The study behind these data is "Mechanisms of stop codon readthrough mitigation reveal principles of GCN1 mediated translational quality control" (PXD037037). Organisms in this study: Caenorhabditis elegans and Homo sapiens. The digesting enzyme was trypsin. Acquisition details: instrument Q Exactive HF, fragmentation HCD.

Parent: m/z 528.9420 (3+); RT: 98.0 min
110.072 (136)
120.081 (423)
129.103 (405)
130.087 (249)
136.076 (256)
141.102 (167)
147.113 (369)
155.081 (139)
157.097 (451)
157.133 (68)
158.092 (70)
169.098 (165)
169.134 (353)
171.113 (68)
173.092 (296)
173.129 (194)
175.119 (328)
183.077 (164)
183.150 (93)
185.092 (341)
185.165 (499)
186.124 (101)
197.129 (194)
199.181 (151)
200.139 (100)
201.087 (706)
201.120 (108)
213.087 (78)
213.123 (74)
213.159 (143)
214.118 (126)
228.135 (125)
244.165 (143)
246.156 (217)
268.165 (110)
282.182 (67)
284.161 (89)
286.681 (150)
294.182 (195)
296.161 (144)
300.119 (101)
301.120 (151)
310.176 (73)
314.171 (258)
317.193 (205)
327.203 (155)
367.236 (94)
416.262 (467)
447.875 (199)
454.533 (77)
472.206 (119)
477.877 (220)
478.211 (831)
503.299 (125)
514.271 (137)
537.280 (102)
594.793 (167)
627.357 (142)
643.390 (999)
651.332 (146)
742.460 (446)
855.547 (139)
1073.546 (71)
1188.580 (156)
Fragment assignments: 120.081: imm F; 129.103: y1-H2O; 130.087: y1-NH3; 136.076: imm Y; 147.113: y1; 157.097: a2; 185.092: b2; 284.161: b3; 294.182: y2; 514.271: y4; 537.280: y8²⁺; 594.793: y9²⁺; 627.357: y5; 651.332: y10²⁺; 1073.546: y8; 1188.580: y9
Candidate sequences:
- SPVIDC[Carbamidomethyl]TK[Carbamidomethyl]LGYFK - favoured, 75%
- something else - outside chance, 25%